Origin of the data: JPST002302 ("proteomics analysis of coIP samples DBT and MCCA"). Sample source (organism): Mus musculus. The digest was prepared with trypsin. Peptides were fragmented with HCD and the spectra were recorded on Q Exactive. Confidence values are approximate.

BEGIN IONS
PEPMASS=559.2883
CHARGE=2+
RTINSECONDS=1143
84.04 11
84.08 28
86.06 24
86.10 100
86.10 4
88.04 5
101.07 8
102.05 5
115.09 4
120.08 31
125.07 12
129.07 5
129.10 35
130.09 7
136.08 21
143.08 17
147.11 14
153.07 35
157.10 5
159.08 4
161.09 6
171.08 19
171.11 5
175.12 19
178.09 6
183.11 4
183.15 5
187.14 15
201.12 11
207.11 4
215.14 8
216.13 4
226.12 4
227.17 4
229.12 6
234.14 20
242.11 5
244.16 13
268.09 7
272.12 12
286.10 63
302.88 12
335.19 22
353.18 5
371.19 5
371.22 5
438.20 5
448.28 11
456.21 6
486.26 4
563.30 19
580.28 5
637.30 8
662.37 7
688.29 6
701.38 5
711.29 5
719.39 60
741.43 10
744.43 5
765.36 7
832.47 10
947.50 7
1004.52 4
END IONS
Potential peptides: {"[Acetyl]-AGDLGVDLTSK": "very likely"}
Mods: acetylation on the N-terminus | Formula: C47H80N12O19 | Error: -3.8 ppm | Matched intensity: 70% | Bond coverage: 10 of 10 | Taxon: Mus musculus | Order not fixed by the main ion series: none
Fragment ions: [(147.11, "y1 +K"), (234.14, "y2 +S"), (335.19, "y3 +T"), (448.28, "y4 +L"), (563.30, "y5 +D"), (662.37, "y6 +V"), (719.39, "y7 +G"), (832.47, "y8 +L"), (947.50, "y9 +D"), (1004.52, "y10 +G"), (171.08, "b2 +[Acetyl]-AG"), (286.10, "b3 +D"), (456.21, "b5 +LG"), (129.10, "y1-H2O"), (130.09, "y1-NH3"), (216.13, "y2-H2O"), (701.38, "y7-H2O"), (153.07, "b2-H2O"), (268.09, "b3-H2O"), (438.20, "b5-H2O"), (86.06, "a1"), (143.08, "a2"), (157.10, "int(GV)"), (171.11, "int(LG)"), (187.14, "int(LT-CO)"), (201.12, "int(DL-CO)"), (215.14, "int(LT)"), (229.12, "int(DL)"), (272.12, "int(GVD)"), (84.08, "immonium K-NH3"), (86.10, "immonium L/I"), (88.04, "immonium D")]